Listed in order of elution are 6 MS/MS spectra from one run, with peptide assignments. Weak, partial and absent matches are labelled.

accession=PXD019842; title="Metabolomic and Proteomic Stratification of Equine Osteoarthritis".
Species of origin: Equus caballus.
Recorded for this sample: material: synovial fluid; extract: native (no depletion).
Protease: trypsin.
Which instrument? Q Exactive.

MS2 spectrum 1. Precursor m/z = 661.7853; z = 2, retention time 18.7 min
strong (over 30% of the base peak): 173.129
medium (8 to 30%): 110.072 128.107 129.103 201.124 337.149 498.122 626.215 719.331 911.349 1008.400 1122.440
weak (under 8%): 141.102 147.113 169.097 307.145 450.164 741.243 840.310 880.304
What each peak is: 147.113 [y1+], 307.145 [y2+], 741.243 [y5+], 840.310 [y6+], 911.349 [y7+], 1008.400 [y8+], 1122.440 [y9+], 201.124 [b2+], 719.331 [b7+], 129.103 [y1-H2O+], 173.129 [a2+], 141.102 [internal-PA-CO], 169.097 [internal-PA], 110.072 [Imm-H]
Proposed peptide: SINPAVDHC[+57.0215]C[+57.0215]K with a sodium ion in place of a proton (+21.982 Da) (unlocalised) (highly likely)
From protein: Afamin (AFM, F7B3I5) | Protein positions: 490-500

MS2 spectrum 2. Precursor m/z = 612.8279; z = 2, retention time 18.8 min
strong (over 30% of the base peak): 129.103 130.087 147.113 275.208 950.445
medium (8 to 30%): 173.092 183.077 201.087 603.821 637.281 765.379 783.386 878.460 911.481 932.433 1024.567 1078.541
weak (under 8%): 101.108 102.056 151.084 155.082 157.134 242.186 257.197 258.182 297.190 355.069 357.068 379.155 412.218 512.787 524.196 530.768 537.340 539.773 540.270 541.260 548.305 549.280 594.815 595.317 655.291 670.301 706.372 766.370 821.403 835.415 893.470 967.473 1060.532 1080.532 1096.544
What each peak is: 147.113 [y1+], 275.208 [y2+], 412.218 [y3+], 541.260 [y4+], 670.301 [y5+], 783.386 [y6+], 911.481 [y7+], 1024.567 [y8+], 512.787 [y8++], 548.305 [y9++], 201.087 [b2+], 950.445 [b8+], 1078.541 [b9+], 539.773 [b9++], 129.103 [y1-H2O+], 130.087 [y1-NH3+], 257.197 [y2-H2O+], 258.182 [y2-NH3+], 765.379 [y6-H2O+], 893.470 [y7-H2O+], 183.077 [b2-H2O+], 537.340 [b5-H2O+], 932.433 [b8-H2O+], 1060.532 [b9-H2O+], 530.768 [b9-H2O++], 102.056 [a1+], 173.092 [a2+], 603.821 [prec-H2O++], 242.186 [internal-LK], 524.196 [internal-EED[+21.9819]K], 101.108 [Imm-K], 540.270 [b9++ M+1]
Proposed peptide: EALKLEEDKK plus a sodium ion in place of a proton (+21.982 Da), site not determined (highly likely)
From protein: Complement C3 (C3, A0A9L0RG95) | Protein positions: 1665-1674

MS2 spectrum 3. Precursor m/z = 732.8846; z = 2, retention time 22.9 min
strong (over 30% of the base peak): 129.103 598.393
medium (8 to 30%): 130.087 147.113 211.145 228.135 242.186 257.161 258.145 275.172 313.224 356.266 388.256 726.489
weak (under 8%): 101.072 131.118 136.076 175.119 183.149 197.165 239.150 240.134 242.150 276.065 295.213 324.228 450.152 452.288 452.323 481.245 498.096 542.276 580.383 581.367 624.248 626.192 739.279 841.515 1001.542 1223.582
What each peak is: 147.113 [y1+], 275.172 [y2+], 388.256 [y3+], 598.393 [y5+], 726.489 [y6+], 841.515 [y7+], 1001.542 [y8+], 1223.582 [y10+], 242.186 [b2+], 313.224 [b3+], 624.248 [b5+], 739.279 [b6+], 129.103 [y1-H2O+], 130.087 [y1-NH3+], 257.161 [y2-H2O+], 258.145 [y2-NH3+], 581.367 [y5-NH3+], 295.213 [b3-H2O+], 183.149 [internal-PL-CO], 211.145 [internal-PL], 242.150 [internal-LQ], 276.065 [internal-C[+57.0215]D], 324.228 [internal-PLL], 452.288 [internal-PLLQ], 452.323 [internal-KPLL], 498.096 [internal-AC[+47.9847]C[+57.0215]D], 101.072 [Imm-Q]
Proposed peptide: LKAC[+47.9847]C[+57.0215]DKPLLQK (highly likely)
Precursor error: +4.8 ppm | From protein: Albumin (ALB, P35747) | Protein positions: 298-309 | Order not shown by the fragments: L1-K2, P8-L9

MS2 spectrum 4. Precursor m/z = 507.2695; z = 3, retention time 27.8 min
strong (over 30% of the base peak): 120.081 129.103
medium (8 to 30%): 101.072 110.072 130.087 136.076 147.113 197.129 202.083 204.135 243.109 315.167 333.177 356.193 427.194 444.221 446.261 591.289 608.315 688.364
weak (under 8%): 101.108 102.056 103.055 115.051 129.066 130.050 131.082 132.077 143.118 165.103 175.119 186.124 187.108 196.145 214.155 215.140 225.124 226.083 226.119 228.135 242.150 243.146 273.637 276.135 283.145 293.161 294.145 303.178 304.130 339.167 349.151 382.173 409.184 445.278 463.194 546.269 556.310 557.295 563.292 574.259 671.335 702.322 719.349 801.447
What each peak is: 147.113 [y1+], 204.135 [y2+], 333.177 [y3+], 446.261 [y4+], 688.364 [y6+], 801.447 [y7+], 243.146 [b2+], 444.221 [b4+], 591.289 [b5+], 719.349 [b6+], 129.103 [y1-H2O+], 130.087 [y1-NH3+], 186.124 [y2-H2O+], 187.108 [y2-NH3+], 315.167 [y3-H2O+], 557.295 [y5-NH3+], 671.335 [y6-NH3+], 226.119 [b2-NH3+], 427.194 [b4-NH3+], 574.259 [b5-NH3+], 702.322 [b6-NH3+], 101.108 [a1+], 563.292 [a5+], 202.083 [internal-NS], 214.155 [internal-QL-CO], 228.135 [internal-LN], 242.150 [internal-QL], 243.109 [internal-NQ], 276.135 [internal-FQ], 349.151 [internal-SNF], 356.193 [internal-QLN], 463.194 [internal-NSNF], 101.072 [Imm-Q], 120.081 [Imm-F]
Proposed peptide: KNSNFQLNQLQ[+0.9840]GK (almost certain)
Precursor error: +5.0 ppm | Order not shown by the fragments: K1-N2, S3-N4, N8-Q9

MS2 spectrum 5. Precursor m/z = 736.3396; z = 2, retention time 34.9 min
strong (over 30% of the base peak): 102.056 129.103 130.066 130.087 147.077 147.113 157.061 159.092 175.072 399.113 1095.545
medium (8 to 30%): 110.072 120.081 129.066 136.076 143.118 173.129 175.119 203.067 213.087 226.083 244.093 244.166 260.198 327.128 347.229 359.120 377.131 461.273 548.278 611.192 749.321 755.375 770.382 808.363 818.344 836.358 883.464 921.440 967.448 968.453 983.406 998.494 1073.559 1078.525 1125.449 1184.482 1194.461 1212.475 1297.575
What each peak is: 147.113 [y1+], 260.198 [y2+], 347.229 [y3+], 461.273 [y4+], 998.494 [y8+], 1095.545 [y9+], 548.278 [y9++], 175.072 [b2+], 377.131 [b4+], 611.192 [b6+], 1125.449 [b10+], 1212.475 [b11+], 129.103 [y1-H2O+], 130.087 [y1-NH3+], 1078.525 [y9-NH3+], 157.061 [b2-H2O+], 244.093 [b3-H2O+], 359.120 [b4-H2O+], 1194.461 [b11-H2O+], 147.077 [a2+], 1184.482 [a11+], 203.067 [internal-SD], 213.087 [internal-DP], 749.321 [internal-PD[+21.9819]LTWN], 159.092 [Imm-W]
Proposed peptide: SSSDPDLTWNSLK with a sodium ion in place of a proton (+21.982 Da) (unlocalised) (highly likely)

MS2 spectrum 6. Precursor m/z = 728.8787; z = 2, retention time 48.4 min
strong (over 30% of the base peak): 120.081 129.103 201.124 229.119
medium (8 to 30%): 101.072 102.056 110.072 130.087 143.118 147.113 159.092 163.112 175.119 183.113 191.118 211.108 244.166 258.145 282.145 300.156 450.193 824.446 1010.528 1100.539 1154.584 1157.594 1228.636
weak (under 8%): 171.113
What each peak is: 147.113 [y1+], 824.446 [y7+], 1010.528 [y8+], 1157.594 [y9+], 1228.636 [y10+], 229.119 [b2+], 300.156 [b3+], 129.103 [y1-H2O+], 130.087 [y1-NH3+], 258.145 [y2-NH3+], 211.108 [b2-H2O+], 282.145 [b3-H2O+], 102.056 [a1+], 201.124 [a2+], 143.118 [internal-VA-CO], 171.113 [internal-VA], 101.072 [Imm-Q], 120.081 [Imm-F], 159.092 [Imm-W]
Proposed peptide: EVAFWTELLAQK with a sodium ion in place of a proton (+21.982 Da); the site is not settled (about even)